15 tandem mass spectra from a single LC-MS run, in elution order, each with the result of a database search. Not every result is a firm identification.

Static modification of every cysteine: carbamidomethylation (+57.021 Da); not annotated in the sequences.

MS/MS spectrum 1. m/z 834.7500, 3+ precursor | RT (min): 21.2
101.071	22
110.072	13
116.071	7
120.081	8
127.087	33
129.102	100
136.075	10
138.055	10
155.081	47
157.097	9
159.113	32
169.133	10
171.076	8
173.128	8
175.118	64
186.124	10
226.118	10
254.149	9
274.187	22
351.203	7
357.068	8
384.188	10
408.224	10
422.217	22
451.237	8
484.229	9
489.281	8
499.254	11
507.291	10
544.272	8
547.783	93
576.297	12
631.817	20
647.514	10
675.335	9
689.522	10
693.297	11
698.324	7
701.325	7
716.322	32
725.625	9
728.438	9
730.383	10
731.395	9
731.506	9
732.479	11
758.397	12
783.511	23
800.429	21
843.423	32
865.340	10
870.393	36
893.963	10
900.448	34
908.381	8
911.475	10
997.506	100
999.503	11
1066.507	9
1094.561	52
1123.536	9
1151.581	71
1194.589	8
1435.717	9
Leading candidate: GDTGAKGEPGPVGVQGPPGPAGEEGKR isolated at M+1
How sure: 0.80
Alternative assignments: GDTGAKGEPGPVGVQ(deam)GPPGPAGEEGKR [0.10]
Deamidation and a 13C precursor both add about 1 Da.
Peak identities for the leading candidate: 175.118 y1+ +R, 489.281 y4+ +EGK, 675.335 y6+ +GE, 843.423 y8+ +PA, 422.217 y8++, 900.448 y9+ +G, 997.506 y10+ +P, 499.254 y10++, 1094.561 y11+ +P, 547.783 y11++, 1151.581 y12+ +G, 576.297 y12++, 1435.717 y15+ +GVQ, 716.322 b8+, 870.393 b10+ +PG, 484.229 b11++ +P, 1066.507 b12+ +V, 1123.536 b13+ +G, 631.817 y13-NH3++, 698.324 b8-H2O+, 127.087 internal-PG-CO, 129.102 internal-VG-CO, 155.081 internal-PG, 157.097 internal-VG, 186.124 internal-KG, 226.118 internal-GPA, 254.149 internal-GPV, 351.203 internal-PGPV, 408.224 internal-PGPVG, 507.291 internal-PGPVGV, 101.071 imm(Q)

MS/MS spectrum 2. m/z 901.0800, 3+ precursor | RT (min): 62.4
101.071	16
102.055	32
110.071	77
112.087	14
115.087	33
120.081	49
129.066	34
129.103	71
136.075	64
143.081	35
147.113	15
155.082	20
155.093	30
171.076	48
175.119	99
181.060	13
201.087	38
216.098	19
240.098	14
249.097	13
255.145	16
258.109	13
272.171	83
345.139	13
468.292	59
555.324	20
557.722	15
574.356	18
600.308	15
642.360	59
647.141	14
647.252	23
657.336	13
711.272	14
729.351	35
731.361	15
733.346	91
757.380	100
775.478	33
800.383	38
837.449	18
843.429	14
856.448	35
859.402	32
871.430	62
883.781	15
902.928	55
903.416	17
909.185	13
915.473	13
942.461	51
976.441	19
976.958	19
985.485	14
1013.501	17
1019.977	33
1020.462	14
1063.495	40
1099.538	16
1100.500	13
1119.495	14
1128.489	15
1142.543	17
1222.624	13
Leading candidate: SRNLEEAAAAEQGGGCDQVDSSPVPR isolated at M+1
How sure: 0.85
Alternative assignments: another sequence or form [0.15]
Peak identities: 175.119 y1+ +R, 272.171 y2+ +P, 468.292 y4+ +PV, 555.324 y5+ +S, 642.360 y6+ +S, 757.380 y7+ +D, 856.448 y8+ +V, 1099.538 y10+ +DQ, 600.308 b5+, 729.351 b6+ +E, 800.383 b7+ +A, 871.430 b8+ +A, 942.461 b9+ +A, 1013.501 b10+ +A, 1142.543 b11+ +E, 255.145 y2-NH3+, 843.429 a8+, 101.071 imm(Q), 102.055 imm(E), 112.087 imm(R-NH3)

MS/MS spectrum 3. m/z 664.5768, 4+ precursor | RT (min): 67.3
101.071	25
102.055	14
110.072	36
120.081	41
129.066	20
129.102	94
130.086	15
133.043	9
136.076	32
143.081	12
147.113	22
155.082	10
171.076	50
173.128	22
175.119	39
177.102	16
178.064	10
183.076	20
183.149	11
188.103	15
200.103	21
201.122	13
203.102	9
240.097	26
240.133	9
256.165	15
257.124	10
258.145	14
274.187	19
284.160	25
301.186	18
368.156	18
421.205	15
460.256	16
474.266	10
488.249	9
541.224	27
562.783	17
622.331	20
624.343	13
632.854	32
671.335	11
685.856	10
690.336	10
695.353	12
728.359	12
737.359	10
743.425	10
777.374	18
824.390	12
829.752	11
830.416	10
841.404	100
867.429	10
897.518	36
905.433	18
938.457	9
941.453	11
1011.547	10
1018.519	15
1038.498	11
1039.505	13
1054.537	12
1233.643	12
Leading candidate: AQEQQQQMAELHSKLQSSEAEVR
How sure: 0.90
Alternative assignments: -
Peak identities: 175.119 y1+ +R, 274.187 y2+ +V, 474.266 y4+ +AE, 690.336 y6+ +SE, 777.374 y7+ +S, 905.433 y8+ +Q, 1018.519 y9+ +L, 1233.643 y11+ +SK, 685.856 y12++ +H, 200.103 b2+ +AQ, 183.076 b2-NH3+, 101.071 imm(Q), 102.055 imm(E), 110.072 imm(H)

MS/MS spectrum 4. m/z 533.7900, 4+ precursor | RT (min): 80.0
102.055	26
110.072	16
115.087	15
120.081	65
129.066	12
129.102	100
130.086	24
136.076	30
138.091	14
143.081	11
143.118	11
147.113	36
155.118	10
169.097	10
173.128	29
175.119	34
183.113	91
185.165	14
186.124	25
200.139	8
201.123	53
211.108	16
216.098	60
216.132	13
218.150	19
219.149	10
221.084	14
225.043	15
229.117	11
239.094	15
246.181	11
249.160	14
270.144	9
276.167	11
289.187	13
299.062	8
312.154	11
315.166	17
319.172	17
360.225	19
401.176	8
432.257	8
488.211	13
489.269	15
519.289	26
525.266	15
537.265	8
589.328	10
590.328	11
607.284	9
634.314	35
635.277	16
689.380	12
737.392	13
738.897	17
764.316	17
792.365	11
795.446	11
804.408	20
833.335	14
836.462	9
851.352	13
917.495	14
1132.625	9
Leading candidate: EVTNVISKESKLDSLEAAAK
How sure: 0.99
Alternative assignments: -
Peak identities: 147.113 y1+ +K, 218.150 y2+ +A, 289.187 y3+ +A, 360.225 y4+ +A, 489.269 y5+ +E, 689.380 y7+ +SL, 804.408 y8+ +D, 917.495 y9+ +L, 1132.625 y11+ +SK, 738.897 y14++ +SKE, 795.446 y15++ +I, 229.117 b2+ +EV, 129.102 y1-H2O+, 130.086 y1-NH3+, 200.139 y2-H2O+, 836.462 y16-NH3++, 211.108 b2-H2O+, 312.154 b3-H2O+, 525.266 b5-H2O+, 102.055 a1+, 201.123 a2+, 315.166 internal-VTN

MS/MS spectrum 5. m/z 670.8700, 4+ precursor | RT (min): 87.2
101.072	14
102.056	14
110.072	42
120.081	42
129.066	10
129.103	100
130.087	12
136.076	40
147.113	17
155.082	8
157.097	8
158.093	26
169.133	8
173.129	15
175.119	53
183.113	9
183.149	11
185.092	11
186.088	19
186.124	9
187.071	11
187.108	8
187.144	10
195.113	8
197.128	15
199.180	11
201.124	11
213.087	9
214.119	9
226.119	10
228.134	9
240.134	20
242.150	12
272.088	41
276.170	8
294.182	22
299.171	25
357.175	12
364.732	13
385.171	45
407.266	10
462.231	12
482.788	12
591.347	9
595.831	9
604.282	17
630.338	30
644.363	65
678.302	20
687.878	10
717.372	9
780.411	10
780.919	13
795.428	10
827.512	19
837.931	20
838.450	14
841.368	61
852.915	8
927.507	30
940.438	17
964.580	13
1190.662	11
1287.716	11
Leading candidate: NALPPVLTTVN(deam)GQSPPEHSAPAKVVR
How sure: 0.65
Alternative assignments: NALPPVLTTVNGQSPPEHSAPAKVVR isolated at M+1 [0.15]; NALPPVLTTVNGQ(deam)SPPEHSAPAKVVR [0.10]
Peak identities for the leading candidate: 175.119 y1+ +R, 827.512 y8+, 482.788 y9++ +H, 1190.662 y11+ +PE, 595.831 y11++, 1287.716 y12+ +P, 644.363 y12++, 687.878 y13++ +S, 780.411 y15++ +GQ, 837.931 y16++ +N(deam), 186.088 b2+ +NA, 299.171 b3+ +L, 158.093 a2+, 240.134 internal-APA, 294.182 internal-PPV, 407.266 internal-LPPV, 101.072 imm(Q), 102.056 imm(E), 110.072 imm(H), 780.919 y15++ M+1

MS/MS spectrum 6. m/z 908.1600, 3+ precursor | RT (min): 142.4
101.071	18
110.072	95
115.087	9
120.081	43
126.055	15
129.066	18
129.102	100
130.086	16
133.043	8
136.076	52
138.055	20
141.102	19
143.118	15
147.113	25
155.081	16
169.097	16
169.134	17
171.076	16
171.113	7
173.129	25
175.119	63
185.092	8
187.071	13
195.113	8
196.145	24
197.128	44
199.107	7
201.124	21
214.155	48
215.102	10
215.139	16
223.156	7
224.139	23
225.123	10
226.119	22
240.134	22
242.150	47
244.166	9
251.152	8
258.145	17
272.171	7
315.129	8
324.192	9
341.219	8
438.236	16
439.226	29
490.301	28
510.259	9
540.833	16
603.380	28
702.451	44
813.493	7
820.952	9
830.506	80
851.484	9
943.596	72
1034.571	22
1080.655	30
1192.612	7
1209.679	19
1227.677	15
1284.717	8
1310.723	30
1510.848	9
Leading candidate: QLVDAQKENSVSITEHLQVITTLR
How sure: 0.99
Alternative assignments: -
Peak identities: 175.119 y1+ +R, 490.301 y4+ +TTL, 603.380 y5+ +I, 702.451 y6+ +V, 830.506 y7+ +Q, 943.596 y8+ +L, 1080.655 y9+ +H, 540.833 y9++, 1209.679 y10+ +E, 1310.723 y11+ +T, 1510.848 y13+ +SI, 1034.571 y18++, 242.150 b2+ +QL, 341.219 b3+ +V, 813.493 y7-NH3+, 224.139 b2-H2O+, 225.123 b2-NH3+, 324.192 b3-NH3+, 438.236 b4-H2O+, 439.226 b4-NH3+, 510.259 b5-NH3+, 101.071 a1+, 214.155 a2+, 173.129 internal-SI-CO, 187.071 internal-DA, 197.128 internal-IT-H2O, 201.124 internal-SI, 215.102 internal-VD, 215.139 internal-IT, 223.156 internal-HL-CO, 240.134 internal-KE-H2O, 251.152 internal-HL, 258.145 internal-KE, 315.129 internal-DAQ, 110.072 imm(H)

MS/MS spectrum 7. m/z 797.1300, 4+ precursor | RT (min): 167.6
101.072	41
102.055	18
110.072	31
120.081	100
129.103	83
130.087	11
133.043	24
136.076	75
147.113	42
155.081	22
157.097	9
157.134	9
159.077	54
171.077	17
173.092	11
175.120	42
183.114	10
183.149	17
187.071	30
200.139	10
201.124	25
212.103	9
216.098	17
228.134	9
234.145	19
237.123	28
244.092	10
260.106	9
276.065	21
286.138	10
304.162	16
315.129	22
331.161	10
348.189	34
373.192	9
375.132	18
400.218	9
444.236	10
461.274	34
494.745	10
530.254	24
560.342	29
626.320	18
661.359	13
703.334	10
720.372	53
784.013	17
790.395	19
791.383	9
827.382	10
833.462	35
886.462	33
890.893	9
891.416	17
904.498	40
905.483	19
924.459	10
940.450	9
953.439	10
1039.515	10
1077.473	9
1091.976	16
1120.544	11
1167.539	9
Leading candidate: DAQSPDESKTN(deam)EKLYTVCDVALCVINSK
How sure: 0.85
Alternative assignments: another sequence or form [0.15]
Peak identities: 147.113 y1+ +K, 234.145 y2+ +S, 348.189 y3+ +N, 461.274 y4+ +I, 560.342 y5+ +V, 720.372 y6+ +C, 833.462 y7+ +L, 904.498 y8+ +A, 187.071 b2+ +DA, 315.129 b3+ +Q, 1091.976 b19++, 129.103 y1-H2O+, 130.087 y1-NH3+, 331.161 y3-NH3+, 159.077 a2+, 286.138 internal-DVA, 373.192 internal-LCV, 375.132 internal-VCD, 101.072 imm(Q), 102.055 imm(E), 133.043 imm(C(cam)), 136.076 imm(Y)

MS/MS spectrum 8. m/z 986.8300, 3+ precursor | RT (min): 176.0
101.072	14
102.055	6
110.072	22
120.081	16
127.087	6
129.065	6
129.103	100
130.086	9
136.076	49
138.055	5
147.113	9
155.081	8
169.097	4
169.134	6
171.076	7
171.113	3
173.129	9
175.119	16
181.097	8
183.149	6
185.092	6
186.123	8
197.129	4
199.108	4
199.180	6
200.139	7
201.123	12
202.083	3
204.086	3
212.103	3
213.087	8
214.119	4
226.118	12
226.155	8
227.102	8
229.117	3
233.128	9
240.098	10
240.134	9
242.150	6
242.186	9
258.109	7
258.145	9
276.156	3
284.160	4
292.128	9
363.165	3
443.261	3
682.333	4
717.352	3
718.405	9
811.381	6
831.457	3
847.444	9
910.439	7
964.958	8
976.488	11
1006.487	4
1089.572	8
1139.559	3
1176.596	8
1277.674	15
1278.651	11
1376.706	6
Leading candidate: LKTSTSNVEQYQAMVTSLEESLNKEK isolated at M+1
How sure: 0.80
Alternative assignments: another sequence or form [0.20]
Peak identities: 147.113 y1+ +K, 276.156 y2+ +E, 718.405 y6+, 847.444 y7+ +E, 976.488 y8+ +E, 1089.572 y9+ +L, 1176.596 y10+ +S, 1277.674 y11+ +T, 1376.706 y12+ +V, 242.186 b2+ +LK, 831.457 b8+, 129.103 y1-H2O+, 130.086 y1-NH3+, 258.145 y2-H2O+, 717.352 b13-NH3++, 363.165 internal-YQA, 443.261 internal-SLNK, 101.072 imm(Q), 102.055 imm(E), 136.076 imm(Y)

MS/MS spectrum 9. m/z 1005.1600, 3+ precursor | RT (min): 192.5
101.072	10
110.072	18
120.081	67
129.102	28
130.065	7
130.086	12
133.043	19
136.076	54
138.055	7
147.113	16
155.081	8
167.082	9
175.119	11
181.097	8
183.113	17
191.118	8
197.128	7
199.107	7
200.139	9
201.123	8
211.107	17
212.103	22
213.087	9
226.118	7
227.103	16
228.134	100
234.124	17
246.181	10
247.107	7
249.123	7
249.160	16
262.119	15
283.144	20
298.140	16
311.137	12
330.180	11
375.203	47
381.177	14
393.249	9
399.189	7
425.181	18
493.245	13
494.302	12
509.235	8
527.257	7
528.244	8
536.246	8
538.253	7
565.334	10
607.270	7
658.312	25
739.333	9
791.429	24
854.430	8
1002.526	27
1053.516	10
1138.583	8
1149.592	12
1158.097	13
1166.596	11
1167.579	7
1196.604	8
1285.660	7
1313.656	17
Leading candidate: INFYCPGSALGRNEGNIFPNPEATFVK isolated at M+1
How sure: 0.90
Alternative assignments: -
Peak identities: 147.113 y1+ +K, 246.181 y2+ +V, 393.249 y3+ +F, 197.128 y3++, 494.302 y4+ +T, 565.334 y5+ +A, 791.429 y7+ +PE, 1002.526 y9+ +PN, 1149.592 y10+ +F, 1158.097 y22++, 228.134 b2+ +IN, 375.203 b3+ +F, 129.102 y1-H2O+, 130.086 y1-NH3+, 211.107 b2-NH3+, 200.139 a2+, 155.081 internal-PG, 199.107 internal-PE-CO, 212.103 internal-PN, 227.103 internal-PE, 234.124 internal-NF-CO, 249.123 internal-TF, 262.119 internal-NF, 283.144 internal-FY-CO, 298.140 internal-PEA, 311.137 internal-FY, 399.189 internal-PEAT, 425.181 internal-NFY, 509.235 internal-PNPEA, 120.081 imm(F), 133.043 imm(C(cam)), 136.076 imm(Y)

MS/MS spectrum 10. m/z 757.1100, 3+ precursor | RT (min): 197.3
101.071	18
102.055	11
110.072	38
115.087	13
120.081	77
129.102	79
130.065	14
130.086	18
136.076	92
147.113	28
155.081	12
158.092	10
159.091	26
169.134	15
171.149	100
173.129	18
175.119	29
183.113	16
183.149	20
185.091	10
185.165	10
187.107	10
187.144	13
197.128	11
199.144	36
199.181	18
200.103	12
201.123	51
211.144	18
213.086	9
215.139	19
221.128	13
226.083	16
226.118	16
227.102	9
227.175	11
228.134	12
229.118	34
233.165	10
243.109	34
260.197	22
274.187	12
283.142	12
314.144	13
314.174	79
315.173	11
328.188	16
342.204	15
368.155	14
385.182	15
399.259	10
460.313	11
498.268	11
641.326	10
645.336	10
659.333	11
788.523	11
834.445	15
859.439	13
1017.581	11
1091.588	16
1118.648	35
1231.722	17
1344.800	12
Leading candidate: VVDLLNQAALITNDSKITVLK isolated at M+1
How sure: 0.75
Alternative assignments: VVDLLN(deam)QAALITNDSKITVLK [0.05]; another sequence or form [0.20]
Deamidation and a 13C precursor both add about 1 Da.
Peak identities for the leading candidate: 147.113 y1+ +K, 260.197 y2+ +L, 460.313 y4+ +TV, 788.523 y7+ +SKI, 1118.648 y10+ +TND, 1231.722 y11+ +I, 1344.800 y12+ +L, 199.144 b2+ +VV, 314.174 b3+ +D, 129.102 y1-H2O+, 130.086 y1-NH3+, 171.149 a2+, 314.144 internal-NQA, 328.188 internal-VDL, 342.204 internal-DLL, 385.182 internal-NQAA, 399.259 internal-ALIT, 101.071 imm(Q)

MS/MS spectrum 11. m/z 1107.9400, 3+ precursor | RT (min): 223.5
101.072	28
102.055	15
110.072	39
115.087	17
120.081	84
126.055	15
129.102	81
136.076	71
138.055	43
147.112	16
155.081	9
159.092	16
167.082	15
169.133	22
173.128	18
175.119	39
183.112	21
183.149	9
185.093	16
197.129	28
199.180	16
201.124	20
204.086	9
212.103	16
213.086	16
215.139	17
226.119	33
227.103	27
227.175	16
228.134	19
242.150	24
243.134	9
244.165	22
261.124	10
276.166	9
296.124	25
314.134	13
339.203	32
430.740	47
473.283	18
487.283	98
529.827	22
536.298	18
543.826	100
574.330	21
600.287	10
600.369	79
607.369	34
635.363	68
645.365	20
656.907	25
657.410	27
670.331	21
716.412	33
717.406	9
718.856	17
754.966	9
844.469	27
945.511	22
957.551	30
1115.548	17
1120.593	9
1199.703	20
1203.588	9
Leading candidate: IREHVPQLLLLLTAGQSEDSYLQAANALTR isolated at M+1
How sure: 0.90
Alternative assignments: -
Peak identities: 175.119 y1+ +R, 276.166 y2+ +T, 574.330 y5+ +NAL, 645.365 y6+ +A, 716.412 y7+ +A, 844.469 y8+ +Q, 957.551 y9+ +L, 1120.593 y10+ +Y, 536.298 b4+, 635.363 b5+ +V, 430.740 b7++ +PQ, 487.283 b8++ +L, 543.826 b9++ +L, 600.369 b10++ +L, 656.907 b11++ +L, 754.966 b13-H2O++, 607.369 a5+, 169.133 internal-VP-CO, 197.129 internal-VP, 199.180 internal-LL-CO, 215.139 internal-LT, 226.119 internal-PQ, 227.175 internal-LL, 242.150 internal-QL, 339.203 internal-PQL, 101.072 imm(Q), 102.055 imm(E), 110.072 imm(H), 136.076 imm(Y), 657.410 b11++ M+1

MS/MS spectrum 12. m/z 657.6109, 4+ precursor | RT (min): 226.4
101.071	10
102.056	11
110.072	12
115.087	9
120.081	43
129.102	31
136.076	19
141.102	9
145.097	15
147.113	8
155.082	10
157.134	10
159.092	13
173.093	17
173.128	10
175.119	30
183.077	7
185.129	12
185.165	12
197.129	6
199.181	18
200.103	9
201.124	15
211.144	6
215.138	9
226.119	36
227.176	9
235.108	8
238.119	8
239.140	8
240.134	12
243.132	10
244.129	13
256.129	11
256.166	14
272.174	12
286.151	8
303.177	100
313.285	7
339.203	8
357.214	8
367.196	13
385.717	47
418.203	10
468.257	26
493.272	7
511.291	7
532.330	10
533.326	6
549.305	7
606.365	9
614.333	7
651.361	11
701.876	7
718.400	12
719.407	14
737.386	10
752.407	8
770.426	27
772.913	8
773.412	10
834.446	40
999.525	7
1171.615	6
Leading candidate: ATTAALLLEAQAATGFLVDPVRN(deam)QR
How sure: 0.90
Alternative assignments: -
Peak identities: 175.119 y1+ +R, 303.177 y2+ +Q, 418.203 y3+ +N(deam), 770.426 y6+ +PVR, 385.717 y6++, 549.305 y9++ +LVD, 701.876 y12++ +TGF, 468.257 y12+++, 737.386 y13++ +A, 772.913 y14++ +A, 173.093 b2+ +AT, 286.151 y2-NH3+, 614.333 y10-NH3++, 155.082 b2-H2O+, 256.129 b3-H2O+, 511.291 b6-H2O+, 145.097 a2+, 157.134 internal-AL-CO, 185.129 internal-AL, 197.129 internal-PV, 199.181 internal-LL-CO, 200.103 internal-AQ, 215.138 internal-LE-CO, 226.119 internal-TAA-H2O, 227.176 internal-LL, 243.132 internal-LE, 244.129 internal-TAA, 256.166 internal-AAL, 357.214 internal-TAAL, 101.071 imm(Q), 102.056 imm(E), 120.081 imm(F), 773.412 y14++ M+1

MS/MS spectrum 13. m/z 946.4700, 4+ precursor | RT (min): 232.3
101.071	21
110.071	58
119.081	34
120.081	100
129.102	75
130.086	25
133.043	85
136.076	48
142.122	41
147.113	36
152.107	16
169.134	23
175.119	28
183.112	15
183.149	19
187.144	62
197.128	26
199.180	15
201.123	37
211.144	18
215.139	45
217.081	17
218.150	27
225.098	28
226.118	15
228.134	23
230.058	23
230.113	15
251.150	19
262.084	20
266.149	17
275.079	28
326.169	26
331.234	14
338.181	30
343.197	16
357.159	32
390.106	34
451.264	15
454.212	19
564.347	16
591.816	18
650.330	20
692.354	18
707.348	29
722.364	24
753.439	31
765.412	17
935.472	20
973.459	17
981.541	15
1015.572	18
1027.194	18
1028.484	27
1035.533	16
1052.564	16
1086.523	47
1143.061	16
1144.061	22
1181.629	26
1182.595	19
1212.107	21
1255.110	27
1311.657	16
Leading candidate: LTCN(deam)DTSAALLISHIVQSEIGDFDEALDREHLAK
How sure: 0.65
Alternative assignments: LTCNDTSAALLISHIVQSEIGDFDEALDREHLAK isolated at M+1 [0.25]
Peak identities for the leading candidate: 147.113 y1+ +K, 218.150 y2+ +A, 331.234 y3+ +L, 753.439 y6+ +REH, 981.541 y8+ +LD, 1052.564 y9+ +A, 1181.629 y10+ +E, 722.364 y12++ +FD, 1086.523 y19++, 1143.061 y20++ +I, 1255.110 y22++ +SH, 1311.657 y23++ +I, 215.139 b2+ +LT, 129.102 y1-H2O+, 130.086 y1-NH3+, 201.123 y2-NH3+, 451.264 y4-NH3+, 1028.484 y18-NH3++, 197.128 b2-H2O+, 357.159 b3-H2O+, 187.144 a2+, 217.081 internal-DT, 225.098 internal-SH, 228.134 internal-VQ, 230.113 internal-SAA, 251.150 internal-HI, 262.084 internal-TC, 338.181 internal-ISH, 343.197 internal-SAAL, 101.071 imm(Q), 110.071 imm(H), 120.081 imm(F), 133.043 imm(C(cam))

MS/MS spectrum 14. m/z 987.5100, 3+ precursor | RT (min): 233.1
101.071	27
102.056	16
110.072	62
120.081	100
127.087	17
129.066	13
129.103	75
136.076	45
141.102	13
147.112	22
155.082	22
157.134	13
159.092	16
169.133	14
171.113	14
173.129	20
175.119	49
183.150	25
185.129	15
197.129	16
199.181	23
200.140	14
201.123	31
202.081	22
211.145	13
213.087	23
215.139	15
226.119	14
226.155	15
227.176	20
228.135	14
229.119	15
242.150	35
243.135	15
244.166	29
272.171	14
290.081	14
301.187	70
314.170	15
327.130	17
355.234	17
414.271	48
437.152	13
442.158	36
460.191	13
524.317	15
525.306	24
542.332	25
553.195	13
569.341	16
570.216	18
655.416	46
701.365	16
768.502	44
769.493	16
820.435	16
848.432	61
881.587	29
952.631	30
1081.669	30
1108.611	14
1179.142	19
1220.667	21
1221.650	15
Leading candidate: KLGLCEFPDNDQ(deam)FSNLEALLIQIGPK
How sure: 0.25
Alternative assignments: KLGLCEFPDN(deam)DQFSNLEALLIQIGPK [0.20]; KLGLCEFPDNDQFSN(deam)LEALLIQIGPK [0.20]; KLGLCEFPDNDQFSNLEALLIQIGPK isolated at M+1 [0.20]
Peak identities for the leading candidate: 147.112 y1+ +K, 244.166 y2+ +P, 301.187 y3+ +G, 414.271 y4+ +I, 542.332 y5+ +Q, 655.416 y6+ +I, 768.502 y7+ +L, 881.587 y8+ +L, 952.631 y9+ +A, 1081.669 y10+ +E, 701.365 b6+, 848.432 b7+ +F, 129.103 y1-H2O+, 226.155 y2-H2O+, 525.306 y5-NH3+, 141.102 b3-H2O++, 820.435 a7+, 314.170 internal-LEA, 327.130 internal-PDN, 355.234 internal-LIQ, 437.152 internal-CEF, 442.158 internal-PDND, 101.071 imm(Q), 102.056 imm(E), 120.081 imm(F)

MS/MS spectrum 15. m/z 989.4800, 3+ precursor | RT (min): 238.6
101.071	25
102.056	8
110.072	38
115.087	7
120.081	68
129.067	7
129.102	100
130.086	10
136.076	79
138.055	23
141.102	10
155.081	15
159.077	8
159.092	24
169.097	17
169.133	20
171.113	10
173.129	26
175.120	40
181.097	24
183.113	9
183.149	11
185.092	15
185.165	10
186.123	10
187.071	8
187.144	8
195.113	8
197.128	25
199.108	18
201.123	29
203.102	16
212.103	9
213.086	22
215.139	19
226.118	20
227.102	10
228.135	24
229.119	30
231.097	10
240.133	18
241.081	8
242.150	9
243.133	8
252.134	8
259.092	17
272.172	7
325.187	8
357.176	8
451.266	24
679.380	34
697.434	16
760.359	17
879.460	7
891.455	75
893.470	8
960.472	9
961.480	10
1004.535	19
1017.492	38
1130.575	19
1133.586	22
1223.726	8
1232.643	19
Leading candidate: GVENDLSYQNIEEEIVELPDLDYLR isolated at M+1
How sure: 0.25
Alternative assignments: GVENDLSYQN(deam)IEEEIVELPDLDYLR [0.25]; GVEN(deam)DLSYQNIEEEIVELPDLDYLR [0.20]; GVENDLSYQ(deam)NIEEEIVELPDLDYLR [0.20]
Peak identities for the leading candidate: 175.120 y1+ +R, 451.266 y3+ +YL, 679.380 y5+ +LD, 891.455 y7+ +PD, 1004.535 y8+ +L, 1133.586 y9+ +E, 1232.643 y10+ +V, 129.102 a2+, 357.176 internal-NIE, 101.071 imm(Q), 102.056 imm(E), 136.076 imm(Y)

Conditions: The sample analysed here came from Homo sapiens. Recorded for this sample: material: fibroblast cells; treatment: interleukin 1-beta; extract: nuclear protein fraction; method: data-dependent LC-MS/MS, Q Exactive, label-free. The digestion used trypsin. The fragments were produced by HCD.